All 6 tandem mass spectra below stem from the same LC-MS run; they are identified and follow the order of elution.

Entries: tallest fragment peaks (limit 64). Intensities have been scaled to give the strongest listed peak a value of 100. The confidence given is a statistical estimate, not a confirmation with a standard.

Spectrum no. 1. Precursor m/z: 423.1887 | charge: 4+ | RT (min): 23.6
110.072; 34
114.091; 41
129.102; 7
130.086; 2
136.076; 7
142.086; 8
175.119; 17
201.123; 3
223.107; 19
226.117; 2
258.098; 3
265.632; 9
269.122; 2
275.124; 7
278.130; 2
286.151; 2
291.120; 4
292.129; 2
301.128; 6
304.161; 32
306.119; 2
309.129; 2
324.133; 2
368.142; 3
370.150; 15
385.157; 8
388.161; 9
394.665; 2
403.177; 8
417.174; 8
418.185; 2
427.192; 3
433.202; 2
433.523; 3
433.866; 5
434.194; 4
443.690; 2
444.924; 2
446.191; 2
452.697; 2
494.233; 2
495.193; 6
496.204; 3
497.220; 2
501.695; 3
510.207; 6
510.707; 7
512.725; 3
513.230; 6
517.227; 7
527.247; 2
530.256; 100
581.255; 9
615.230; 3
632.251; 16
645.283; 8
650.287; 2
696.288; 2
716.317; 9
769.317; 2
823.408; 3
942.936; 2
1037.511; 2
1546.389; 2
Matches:
1. [Acetyl]-VSYHHGNHADPEER (99%)
Residues whose order the peaks leave open: S2-Y3, G6-N7
Ion assignments:
110.072; 34 immonium H
114.091; 41 a(1)+
129.102; 7 none
130.086; 2 none
136.076; 7 immonium Y
142.086; 8 b(1)+
175.119; 17 y(1)+
201.123; 3 a(2)+
223.107; 19 none
226.117; 2 none
258.098; 3 none
265.632; 9 y(4)++
269.122; 2 none
275.124; 7 internal HH
278.130; 2 none
286.151; 2 y(2)-H2O+
291.120; 4 none
292.129; 2 none
301.128; 6 internal YH
304.161; 32 y(2)+
306.119; 2 none
309.129; 2 internal HGN
324.133; 2 none
368.142; 3 none
370.150; 15 internal SYH-H2O
385.157; 8 none
388.161; 9 internal SYH
394.665; 2 none
403.177; 8 none
417.174; 8 none
418.185; 2 y(7)-H2O++
427.192; 3 y(7)++
433.202; 2 y(3)+
433.523; 3 y(11)+++
433.866; 5 none
434.194; 4 none
443.690; 2 none
444.924; 2 none
446.191; 2 internal HHGN
452.697; 2 none
494.233; 2 none
495.193; 6 none
496.204; 3 none
497.220; 2 none
501.695; 3 none
510.207; 6 none
510.707; 7 none
512.725; 3 y(9)++
513.230; 6 y(4)-NH3+
517.227; 7 none
527.247; 2 none
530.256; 100 y(4)+
581.255; 9 y(10)++
615.230; 3 none
632.251; 16 none
645.283; 8 y(5)+
650.287; 2 none
696.288; 2 none
716.317; 9 y(6)+
769.317; 2 none
823.408; 3 none
942.936; 2 none
1037.511; 2 none
1546.389; 2 none

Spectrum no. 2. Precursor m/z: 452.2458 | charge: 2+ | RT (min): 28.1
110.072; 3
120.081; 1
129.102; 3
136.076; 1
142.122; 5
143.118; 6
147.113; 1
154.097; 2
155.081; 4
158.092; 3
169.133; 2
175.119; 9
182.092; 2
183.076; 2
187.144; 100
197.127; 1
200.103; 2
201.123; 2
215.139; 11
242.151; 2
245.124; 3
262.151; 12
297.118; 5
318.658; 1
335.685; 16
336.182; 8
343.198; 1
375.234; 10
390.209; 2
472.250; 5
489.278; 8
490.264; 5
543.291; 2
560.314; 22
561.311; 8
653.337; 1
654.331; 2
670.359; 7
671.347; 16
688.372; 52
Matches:
1. TIQANLSR as its M+1 isotope (90%)
Residues whose order the peaks leave open: T1-I2
Ion assignments:
110.072; 3 none
120.081; 1 none
129.102; 3 none
136.076; 1 none
142.122; 5 none
143.118; 6 none
147.113; 1 none
154.097; 2 none
155.081; 4 none
158.092; 3 y(1)-NH3+
169.133; 2 none
175.119; 9 y(1)+
182.092; 2 none
183.076; 2 none
187.144; 100 a(2)+
197.127; 1 b(2)-H2O+
200.103; 2 internal QA
201.123; 2 internal LS
215.139; 11 b(2)+
242.151; 2 internal IQ
245.124; 3 y(2)-NH3+
262.151; 12 y(2)+
297.118; 5 none
318.658; 1 none
335.685; 16 y(6)-H2O++
336.182; 8 none
343.198; 1 b(3)+
375.234; 10 y(3)+
390.209; 2 none
472.250; 5 y(4)-NH3+
489.278; 8 y(4)+
490.264; 5 none
543.291; 2 y(5)-NH3+
560.314; 22 y(5)+
561.311; 8 none
653.337; 1 none
654.331; 2 none
670.359; 7 y(6)-H2O+
671.347; 16 y(6)-NH3+
688.372; 52 y(6)+

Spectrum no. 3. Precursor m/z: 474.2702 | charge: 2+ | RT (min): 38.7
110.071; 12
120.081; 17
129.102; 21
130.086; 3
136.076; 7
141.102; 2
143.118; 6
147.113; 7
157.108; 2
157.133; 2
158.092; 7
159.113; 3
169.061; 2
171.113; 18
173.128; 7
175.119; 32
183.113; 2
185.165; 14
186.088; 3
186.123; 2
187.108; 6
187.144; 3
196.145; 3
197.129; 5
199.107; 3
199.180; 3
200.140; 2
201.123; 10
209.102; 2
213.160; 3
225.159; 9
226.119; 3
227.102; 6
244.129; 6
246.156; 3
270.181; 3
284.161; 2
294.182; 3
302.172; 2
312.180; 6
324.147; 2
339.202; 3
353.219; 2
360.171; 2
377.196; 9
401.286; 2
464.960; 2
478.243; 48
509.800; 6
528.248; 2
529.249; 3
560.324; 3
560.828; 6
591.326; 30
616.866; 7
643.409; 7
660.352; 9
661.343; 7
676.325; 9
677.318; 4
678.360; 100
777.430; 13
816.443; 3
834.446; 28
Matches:
1. LGVSLTMAR (99%)
Residues whose order the peaks leave open: none
Ion assignments:
110.071; 12 none
120.081; 17 none
129.102; 21 none
130.086; 3 none
136.076; 7 none
141.102; 2 none
143.118; 6 a(2)+
147.113; 7 none
157.108; 2 y(1)-H2O+
157.133; 2 none
158.092; 7 y(1)-NH3+
159.113; 3 internal VS-CO
169.061; 2 none
171.113; 18 b(2)+
173.128; 7 internal SL-CO
175.119; 32 y(1)+
183.113; 2 internal SL-H2O
185.165; 14 none
186.088; 3 none
186.123; 2 none
187.108; 6 internal VS
187.144; 3 none
196.145; 3 none
197.129; 5 none
199.107; 3 none
199.180; 3 none
200.140; 2 none
201.123; 10 internal SL
209.102; 2 none
213.160; 3 none
225.159; 9 none
226.119; 3 internal GVS-H2O
227.102; 6 none
244.129; 6 internal GVS
246.156; 3 y(2)+
270.181; 3 b(3)+
284.161; 2 internal SLT-H2O
294.182; 3 none
302.172; 2 internal SLT
312.180; 6 none
324.147; 2 none
339.202; 3 b(4)-H2O+
353.219; 2 none
360.171; 2 y(3)-NH3+
377.196; 9 y(3)+
401.286; 2 none
464.960; 2 none
478.243; 48 y(4)+
509.800; 6 none
528.248; 2 none
529.249; 3 none
560.324; 3 none
560.828; 6 none
591.326; 30 y(5)+
616.866; 7 none
643.409; 7 none
660.352; 9 y(6)-H2O+
661.343; 7 none
676.325; 9 none
677.318; 4 none
678.360; 100 y(6)+
777.430; 13 y(7)+
816.443; 3 y(8)-H2O+
834.446; 28 y(8)+

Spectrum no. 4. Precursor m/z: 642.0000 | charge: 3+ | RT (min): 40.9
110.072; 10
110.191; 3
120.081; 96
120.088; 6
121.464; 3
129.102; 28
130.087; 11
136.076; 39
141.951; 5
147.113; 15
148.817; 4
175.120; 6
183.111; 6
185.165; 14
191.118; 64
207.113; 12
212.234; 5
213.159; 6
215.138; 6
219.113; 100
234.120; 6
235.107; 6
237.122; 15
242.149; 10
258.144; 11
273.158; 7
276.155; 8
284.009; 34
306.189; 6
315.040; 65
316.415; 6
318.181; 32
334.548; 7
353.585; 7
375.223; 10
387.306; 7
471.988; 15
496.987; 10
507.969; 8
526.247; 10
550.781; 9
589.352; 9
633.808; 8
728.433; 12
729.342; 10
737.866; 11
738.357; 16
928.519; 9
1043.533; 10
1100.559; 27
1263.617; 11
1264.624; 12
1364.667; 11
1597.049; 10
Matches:
1. FAVLQTYGDTTHTLVEK as its M+1 isotope (90%)
Residues whose order the peaks leave open: F1-A2, L4-Q5, T10-H12, T13-L14
Ion assignments:
110.072; 10 immonium H
110.191; 3 none
120.081; 96 immonium F
120.088; 6 none
121.464; 3 none
129.102; 28 y(1)-H2O+
130.087; 11 y(1)-NH3+
136.076; 39 immonium Y
141.951; 5 none
147.113; 15 y(1)+
148.817; 4 none
175.120; 6 none
183.111; 6 none
185.165; 14 internal VL-CO
191.118; 64 a(2)+
207.113; 12 none
212.234; 5 none
213.159; 6 internal VL
215.138; 6 internal TL
219.113; 100 b(2)+
234.120; 6 none
235.107; 6 none
237.122; 15 none
242.149; 10 internal LQ
258.144; 11 y(2)-H2O+
273.158; 7 none
276.155; 8 y(2)+
284.009; 34 none
306.189; 6 none
315.040; 65 none
316.415; 6 none
318.181; 32 b(3)+
334.548; 7 none
353.585; 7 none
375.223; 10 y(3)+
387.306; 7 none
471.988; 15 none
496.987; 10 none
507.969; 8 none
526.247; 10 none
550.781; 9 y(10)++
589.352; 9 y(5)+
633.808; 8 none
728.433; 12 none
729.342; 10 none
737.866; 11 y(13)-H2O++
738.357; 16 y(13)-NH3++
928.519; 9 y(8)+
1043.533; 10 y(9)+
1100.559; 27 y(10)+
1263.617; 11 y(11)+
1264.624; 12 y(11)+ isotope
1364.667; 11 y(12)+
1597.049; 10 none

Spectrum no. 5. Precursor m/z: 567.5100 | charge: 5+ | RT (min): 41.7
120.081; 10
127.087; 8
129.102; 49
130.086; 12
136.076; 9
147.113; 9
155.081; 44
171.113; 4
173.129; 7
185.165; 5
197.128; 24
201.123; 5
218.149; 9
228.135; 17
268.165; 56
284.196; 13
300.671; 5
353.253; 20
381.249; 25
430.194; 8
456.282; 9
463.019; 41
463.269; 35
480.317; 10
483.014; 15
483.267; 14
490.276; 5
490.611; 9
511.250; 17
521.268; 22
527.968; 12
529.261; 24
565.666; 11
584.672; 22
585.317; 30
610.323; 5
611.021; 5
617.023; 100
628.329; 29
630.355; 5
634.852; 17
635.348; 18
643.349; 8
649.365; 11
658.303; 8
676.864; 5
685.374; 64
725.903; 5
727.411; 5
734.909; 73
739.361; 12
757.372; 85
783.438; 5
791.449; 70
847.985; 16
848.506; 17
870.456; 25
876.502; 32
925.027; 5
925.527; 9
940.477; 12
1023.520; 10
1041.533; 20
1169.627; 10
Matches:
1. DGEKVVEIN[Deamidated]PGLLVTVKTTSRSYQAK (95%)
Residues whose order the peaks leave open: D1-K4, T19-Q24
Ion assignments:
120.081; 10 none
127.087; 8 internal PG-CO
129.102; 49 y(1)-H2O+
130.086; 12 y(1)-NH3+
136.076; 9 immonium Y
147.113; 9 y(1)+
155.081; 44 internal PG
171.113; 4 internal GL
173.129; 7 none
185.165; 5 none
197.128; 24 none
201.123; 5 y(2)-NH3+
218.149; 9 y(2)+
228.135; 17 none
268.165; 56 internal PGL
284.196; 13 internal GLL
300.671; 5 none
353.253; 20 none
381.249; 25 internal PGLL
430.194; 8 b(4)+
456.282; 9 internal EKVV
463.019; 41 none
463.269; 35 none
480.317; 10 internal PGLLV
483.014; 15 none
483.267; 14 none
490.276; 5 y(13)+++
490.611; 9 none
511.250; 17 b(5)-H2O+
521.268; 22 y(9)++
527.968; 12 y(14)+++
529.261; 24 b(5)+
565.666; 11 y(15)+++
584.672; 22 y(16)+++
585.317; 30 y(10)++
610.323; 5 b(6)-H2O+
611.021; 5 none
617.023; 100 y(17)+++
628.329; 29 b(6)+
630.355; 5 none
634.852; 17 y(11)++
635.348; 18 y(11)++ isotope
643.349; 8 none
649.365; 11 none
658.303; 8 none
676.864; 5 y(12)-NH3++
685.374; 64 y(12)++
725.903; 5 y(13)-H2O++
727.411; 5 none
734.909; 73 y(13)++
739.361; 12 b(7)-H2O+
757.372; 85 b(7)+
783.438; 5 none
791.449; 70 y(14)++
847.985; 16 y(15)++
848.506; 17 none
870.456; 25 b(8)+
876.502; 32 y(16)++
925.027; 5 y(17)++
925.527; 9 y(17)++ isotope
940.477; 12 y(8)+
1023.520; 10 y(9)-H2O+
1041.533; 20 y(9)+
1169.627; 10 y(10)+

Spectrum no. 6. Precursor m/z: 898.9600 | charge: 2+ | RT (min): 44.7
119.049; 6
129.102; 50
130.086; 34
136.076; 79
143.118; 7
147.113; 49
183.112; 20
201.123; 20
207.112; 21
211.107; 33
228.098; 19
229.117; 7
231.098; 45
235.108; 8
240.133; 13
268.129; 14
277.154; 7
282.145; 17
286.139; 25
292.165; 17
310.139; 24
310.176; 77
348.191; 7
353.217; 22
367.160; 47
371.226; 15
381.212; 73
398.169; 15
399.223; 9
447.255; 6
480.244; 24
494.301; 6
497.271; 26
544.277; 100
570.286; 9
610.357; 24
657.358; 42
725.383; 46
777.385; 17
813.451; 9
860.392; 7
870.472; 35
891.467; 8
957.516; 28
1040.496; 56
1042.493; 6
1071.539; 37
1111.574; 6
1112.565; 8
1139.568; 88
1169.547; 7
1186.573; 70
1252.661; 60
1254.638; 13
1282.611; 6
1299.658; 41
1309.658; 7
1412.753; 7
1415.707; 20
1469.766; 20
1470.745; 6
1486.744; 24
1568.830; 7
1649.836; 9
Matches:
1. [Acetyl]-GEVGLLDNSGGVIYAYK (90%)
Residues whose order the peaks leave open: G1-E2, N8-S9, G11-V12
Ion assignments:
119.049; 6 none
129.102; 50 y(1)-H2O+
130.086; 34 y(1)-NH3+
136.076; 79 immonium Y
143.118; 7 none
147.113; 49 y(1)+
183.112; 20 none
201.123; 20 internal EV-CO
207.112; 21 internal YA-CO
211.107; 33 internal EV-H2O
228.098; 19 none
229.117; 7 internal EV
231.098; 45 none
235.108; 8 internal YA
240.133; 13 none
268.129; 14 internal EVG-H2O
277.154; 7 internal IY
282.145; 17 none
286.139; 25 internal EVG
292.165; 17 y(2)-H2O+
310.139; 24 b(3)-H2O+
310.176; 77 y(2)+
348.191; 7 internal IYA
353.217; 22 none
367.160; 47 b(4)-H2O+
371.226; 15 none
381.212; 73 y(3)+
398.169; 15 internal YAY
399.223; 9 internal EVGL
447.255; 6 none
480.244; 24 b(5)-H2O+
494.301; 6 none
497.271; 26 none
544.277; 100 y(4)+
570.286; 9 none
610.357; 24 none
657.358; 42 y(5)+
725.383; 46 none
777.385; 17 none
813.451; 9 y(7)+
860.392; 7 none
870.472; 35 y(8)+
891.467; 8 none
957.516; 28 none
1040.496; 56 none
1042.493; 6 none
1071.539; 37 y(10)+
1111.574; 6 none
1112.565; 8 none
1139.568; 88 none
1169.547; 7 y(11)-NH3+
1186.573; 70 y(11)+
1252.661; 60 none
1254.638; 13 none
1282.611; 6 none
1299.658; 41 y(12)+
1309.658; 7 none
1412.753; 7 y(13)+
1415.707; 20 none
1469.766; 20 y(14)+
1470.745; 6 none
1486.744; 24 none
1568.830; 7 y(15)+
1649.836; 9 none

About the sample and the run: Biological source: Homo sapiens. Digestion: trypsin. Precursor fragmentation: HCD.